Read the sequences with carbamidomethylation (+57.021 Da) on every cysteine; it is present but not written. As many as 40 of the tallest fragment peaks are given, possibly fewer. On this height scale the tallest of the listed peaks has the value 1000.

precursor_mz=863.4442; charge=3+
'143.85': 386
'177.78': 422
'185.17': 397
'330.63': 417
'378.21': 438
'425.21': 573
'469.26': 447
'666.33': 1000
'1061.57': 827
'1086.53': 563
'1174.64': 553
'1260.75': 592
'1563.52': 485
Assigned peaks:
ion	m/z
y5	666.33
y9	1086.53
b8++	425.21
b10	1061.57
b11	1174.64
Proposed sequence: IAHTNPNTLVIVDNTFATPYMQK
Estimated confidence: 0.60
Not ruled out: another sequence or form (confidence 0.40)
Measured neutral mass: 2587.311 Da

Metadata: Protease used: trypsin. Data were collected with HCD fragmentation on Q Exactive HF.